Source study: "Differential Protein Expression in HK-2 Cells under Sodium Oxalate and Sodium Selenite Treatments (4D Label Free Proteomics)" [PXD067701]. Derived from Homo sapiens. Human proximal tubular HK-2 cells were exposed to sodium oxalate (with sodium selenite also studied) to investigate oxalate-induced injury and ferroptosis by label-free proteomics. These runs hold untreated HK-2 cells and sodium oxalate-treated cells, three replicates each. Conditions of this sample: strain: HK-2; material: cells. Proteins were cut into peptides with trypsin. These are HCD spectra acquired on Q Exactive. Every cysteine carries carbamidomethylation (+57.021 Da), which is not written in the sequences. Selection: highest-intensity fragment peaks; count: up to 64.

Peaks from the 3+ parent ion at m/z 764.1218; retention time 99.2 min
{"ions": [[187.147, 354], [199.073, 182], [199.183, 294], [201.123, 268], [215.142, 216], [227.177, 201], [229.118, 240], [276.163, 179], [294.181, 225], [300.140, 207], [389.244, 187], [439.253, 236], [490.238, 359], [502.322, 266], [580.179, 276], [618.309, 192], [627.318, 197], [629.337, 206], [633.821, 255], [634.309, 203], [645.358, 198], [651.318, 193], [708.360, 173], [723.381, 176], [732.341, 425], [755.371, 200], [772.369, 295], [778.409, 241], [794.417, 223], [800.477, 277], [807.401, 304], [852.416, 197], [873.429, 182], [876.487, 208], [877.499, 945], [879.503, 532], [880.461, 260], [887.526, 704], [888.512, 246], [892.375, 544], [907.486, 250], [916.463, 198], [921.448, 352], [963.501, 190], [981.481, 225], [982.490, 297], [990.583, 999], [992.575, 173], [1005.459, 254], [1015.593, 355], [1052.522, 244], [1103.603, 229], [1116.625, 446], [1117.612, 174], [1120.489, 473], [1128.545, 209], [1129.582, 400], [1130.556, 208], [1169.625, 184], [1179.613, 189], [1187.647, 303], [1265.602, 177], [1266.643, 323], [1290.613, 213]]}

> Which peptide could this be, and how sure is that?
IISQHQAVIIATQSAQVLLEK
Probability correct: 0.99

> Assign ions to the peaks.
y3 389.244, y4 502.322, y7 800.477, y8 887.526, y9 1015.593, y10 1116.625, y11 1187.647, b2 227.177, b7 778.409, b8 877.499, b8^2 439.253, b9 990.583, a2 199.183
Another precursor seems to contribute: ITSLTEVVCGLDLCNQGNSGR/3 at m/z 765.05, with b2 215.142, y5 490.238, y7 732.341, y8 892.375, y9 1005.459, y10 1120.489